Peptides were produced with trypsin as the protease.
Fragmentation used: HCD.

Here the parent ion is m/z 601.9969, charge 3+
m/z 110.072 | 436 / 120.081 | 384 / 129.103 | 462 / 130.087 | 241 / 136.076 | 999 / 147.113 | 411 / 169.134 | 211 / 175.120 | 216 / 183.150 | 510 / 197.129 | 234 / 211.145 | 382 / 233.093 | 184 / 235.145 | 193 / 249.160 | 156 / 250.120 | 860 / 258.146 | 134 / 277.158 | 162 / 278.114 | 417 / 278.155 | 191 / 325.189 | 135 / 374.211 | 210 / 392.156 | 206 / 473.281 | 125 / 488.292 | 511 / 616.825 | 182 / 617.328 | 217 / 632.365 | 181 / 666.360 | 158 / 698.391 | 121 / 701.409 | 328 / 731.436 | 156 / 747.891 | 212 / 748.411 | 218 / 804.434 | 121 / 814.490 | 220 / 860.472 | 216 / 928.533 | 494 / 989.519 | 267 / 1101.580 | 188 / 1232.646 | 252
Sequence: VPLYVGSVEEVEKVEK (high)
PTMs: none; Formula: C82H134N18O27; Calculated mass: 1802.9666 Da; Intensity explained: 44%; Bonds covered: 9 of 15; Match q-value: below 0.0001; Neutral mass: 1802.969 Da
Assignments: 147.113 -> y1; 632.365 -> y5; 731.436 -> y6; 860.472 -> y7; 989.519 -> y8; 1232.646 -> y11; 616.825 -> y11++; 666.360 -> y12++; 747.891 -> y13++; 804.434 -> y14++; 197.129 -> b2; 473.281 -> b4; 129.103 -> y1-H2O; 130.087 -> y1-NH3; 258.146 -> y2-H2O; 698.391 -> b7-H2O; 169.134 -> a2; 374.211 -> internal PLY; 617.328 -> internal PLYVGS; 136.076 -> immonium Y